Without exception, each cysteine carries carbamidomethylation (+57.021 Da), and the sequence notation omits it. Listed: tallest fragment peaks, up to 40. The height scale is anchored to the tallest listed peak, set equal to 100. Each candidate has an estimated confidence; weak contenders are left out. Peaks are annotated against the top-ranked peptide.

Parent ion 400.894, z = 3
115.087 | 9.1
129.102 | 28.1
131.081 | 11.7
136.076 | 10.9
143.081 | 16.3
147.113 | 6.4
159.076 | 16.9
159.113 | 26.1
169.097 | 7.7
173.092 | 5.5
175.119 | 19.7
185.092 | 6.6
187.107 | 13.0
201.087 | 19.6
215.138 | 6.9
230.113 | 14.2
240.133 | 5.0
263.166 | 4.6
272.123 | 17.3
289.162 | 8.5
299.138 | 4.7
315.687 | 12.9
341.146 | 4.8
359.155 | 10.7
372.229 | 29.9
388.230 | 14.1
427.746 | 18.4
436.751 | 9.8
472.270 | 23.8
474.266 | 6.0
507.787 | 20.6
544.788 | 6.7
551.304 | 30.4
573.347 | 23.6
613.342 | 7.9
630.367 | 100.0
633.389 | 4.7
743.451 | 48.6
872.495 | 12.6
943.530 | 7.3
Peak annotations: {"175.12": "y1 +R", "289.16": "y2 +N", "388.23": "y3 +V", "573.35": "y5 +GK", "630.37": "y6 +G", "315.69": "y6++", "743.45": "y7 +L", "372.23": "y7++", "872.50": "y8 +E", "436.75": "y8++", "943.53": "y9 +A", "472.27": "y9++", "507.79": "y10++ +A", "551.30": "y11++ +S", "187.11": "b2 +VS", "613.34": "y6-NH3", "427.75": "y8-H2O++", "169.10": "b2-H2O", "240.13": "b3-H2O", "159.11": "a2", "115.09": "int(AA-CO)", "131.08": "int(SA-CO)", "143.08": "int(AA)", "159.08": "int(SA)", "173.09": "int(AE-CO)", "201.09": "int(AE)", "230.11": "int(SAA)", "272.12": "int(AAE)", "359.16": "int(SAAE)"}
Peptide: VSAAELGGKVNR (0.99)
Formula: C50H89N17O17
Matched intensity: 86%
Bonds covered: 10 of 11
Protein: Mitogen-activated protein kinase kinase kinase 14 (MAP3K14, Q99558)
Location: 642-653
Observed mass: 1199.660 Da
Order taken from the database: G8-K9

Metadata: The material is from Homo sapiens. Protein cleavage by trypsin. The spectra were recorded with HCD fragmentation.